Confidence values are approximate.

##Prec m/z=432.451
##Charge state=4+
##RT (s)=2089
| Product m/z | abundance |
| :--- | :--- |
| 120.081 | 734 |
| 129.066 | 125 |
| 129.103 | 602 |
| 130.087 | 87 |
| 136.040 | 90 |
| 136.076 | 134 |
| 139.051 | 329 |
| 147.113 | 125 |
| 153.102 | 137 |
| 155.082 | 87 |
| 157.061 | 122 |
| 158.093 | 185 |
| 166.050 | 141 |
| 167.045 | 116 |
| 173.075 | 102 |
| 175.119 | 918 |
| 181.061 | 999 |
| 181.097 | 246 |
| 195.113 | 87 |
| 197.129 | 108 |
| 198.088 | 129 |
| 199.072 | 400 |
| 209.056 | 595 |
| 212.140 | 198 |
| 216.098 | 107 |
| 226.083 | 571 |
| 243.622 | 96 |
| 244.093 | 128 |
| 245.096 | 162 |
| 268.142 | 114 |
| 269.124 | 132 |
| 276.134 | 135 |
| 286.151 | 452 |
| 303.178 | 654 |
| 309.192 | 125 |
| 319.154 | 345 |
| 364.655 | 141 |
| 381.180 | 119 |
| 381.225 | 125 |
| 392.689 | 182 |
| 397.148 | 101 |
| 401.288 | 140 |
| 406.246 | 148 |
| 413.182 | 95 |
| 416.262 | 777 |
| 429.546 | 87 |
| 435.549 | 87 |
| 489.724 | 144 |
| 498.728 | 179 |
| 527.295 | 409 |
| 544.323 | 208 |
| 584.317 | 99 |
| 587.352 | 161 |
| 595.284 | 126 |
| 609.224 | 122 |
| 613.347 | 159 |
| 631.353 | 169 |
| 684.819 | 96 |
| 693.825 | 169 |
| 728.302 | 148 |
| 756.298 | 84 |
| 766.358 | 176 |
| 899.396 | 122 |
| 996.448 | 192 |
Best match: ENPPM[Oxidation]KPDFSQLQR, carrying an aluminium ion in place of three protons (+23.958 Da) at an undetermined site
Certainty: likely
Lower-ranked matches: ENPP[Oxidation]MKPDFSQLQR, carrying an aluminium ion in place of three protons (+23.958 Da) at an undetermined site (long shot)
Source protein: Histone chaperone ASF1B (ASF1B, Q9NVP2) | Residues: 124-137 | Species: Homo sapiens | Precursor neutral mass: 1725.775 Da
Peak labels for the leading candidate: 120.081 (Imm-F), 158.093 (y1-NH3), 175.119 (y1), 195.113 (PP internal), 216.098 (a2), 226.083 (b2-H2O), 244.093 (b2), 245.096 (PM[Oxidation] internal), 286.151 (y2-NH3), 303.178 (y2), 416.262 (y3), 498.728 (y8-H2O++), 527.295 (y4-NH3), 544.323 (y4), 613.347 (y5-H2O), 631.353 (y5), 684.819 (y11-H2O++), 693.825 (y11++), 756.298 (PM[Oxidation]KPD[Cation:Al]F internal), 899.396 (y7-H2O), 996.448 (y8-H2O)

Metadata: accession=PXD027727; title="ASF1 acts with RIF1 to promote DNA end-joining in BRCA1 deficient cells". Material from Homo sapiens was analysed. Recorded for this sample: strain: HEK293T; material: cells; genotype: overexpression of SFB-tagged ASF1B; treatment: bait: SFB-ASF1B; extract: tandem affinity purification. The proteins underwent trypsin digestion. Run on Q Exactive HF, fragmented with HCD.